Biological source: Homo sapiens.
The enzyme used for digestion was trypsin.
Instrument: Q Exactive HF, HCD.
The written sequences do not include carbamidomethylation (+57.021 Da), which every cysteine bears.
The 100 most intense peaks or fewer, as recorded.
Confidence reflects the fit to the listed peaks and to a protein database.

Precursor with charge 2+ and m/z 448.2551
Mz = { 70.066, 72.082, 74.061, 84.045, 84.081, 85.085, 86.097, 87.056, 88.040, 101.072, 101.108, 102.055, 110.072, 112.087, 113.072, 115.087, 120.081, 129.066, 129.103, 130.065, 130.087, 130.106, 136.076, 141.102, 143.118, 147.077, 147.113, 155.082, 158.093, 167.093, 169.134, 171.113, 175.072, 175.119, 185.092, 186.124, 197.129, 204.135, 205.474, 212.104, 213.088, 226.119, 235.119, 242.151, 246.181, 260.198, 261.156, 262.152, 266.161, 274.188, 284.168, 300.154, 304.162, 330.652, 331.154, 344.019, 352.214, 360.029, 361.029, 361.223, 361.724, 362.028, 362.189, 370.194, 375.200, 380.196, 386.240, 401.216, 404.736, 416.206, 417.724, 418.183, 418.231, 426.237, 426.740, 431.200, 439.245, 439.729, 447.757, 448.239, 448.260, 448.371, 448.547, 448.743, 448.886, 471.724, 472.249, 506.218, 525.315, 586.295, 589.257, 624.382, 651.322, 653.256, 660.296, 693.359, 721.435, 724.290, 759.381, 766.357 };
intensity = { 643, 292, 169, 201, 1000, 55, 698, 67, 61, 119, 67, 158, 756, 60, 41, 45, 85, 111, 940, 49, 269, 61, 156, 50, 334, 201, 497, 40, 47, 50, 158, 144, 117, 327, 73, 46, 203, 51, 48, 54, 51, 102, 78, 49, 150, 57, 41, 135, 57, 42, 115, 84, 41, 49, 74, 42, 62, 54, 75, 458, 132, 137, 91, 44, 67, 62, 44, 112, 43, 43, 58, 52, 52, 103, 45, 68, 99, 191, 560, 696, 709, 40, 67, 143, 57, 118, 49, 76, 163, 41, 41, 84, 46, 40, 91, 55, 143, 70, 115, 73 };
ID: SSPVLQHK 95%
Elemental formula: C39H66N12O12
Calculated mass: 894.4923 Da
Error: +3.7 ppm
Matched intensity: 48%
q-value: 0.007
From protein: Girdin (CCDC88A, Q3V6T2)
Residues: 1652-1659
Taxon: Homo sapiens
Observed mass: 894.496 Da
Residues the ladder does not order: L5-Q6
Marked peaks: 70.07 (immonium P), 72.08 (immonium V), 84.05 (immonium Q-NH3), 84.08 (immonium K-NH3), 85.09 (immonium K-NH3 iso1), 86.10 (immonium L/I), 101.07 (immonium Q), 101.11 (immonium K), 110.07 (immonium H), 129.10 (y1-H2O), 130.09 (y1-NH3), 130.11 (y1-H2O iso1), 147.08 (a2), 147.11 (y1), 175.07 (b2), 266.16 (y2-H2O), 284.17 (y2), 361.22 (y6++), 361.72 (y6++ iso1), 375.20 (b7++), 404.74 (y7++), 439.25 (prec-H2O++), 525.32 (y4), 624.38 (y5), 721.44 (y6)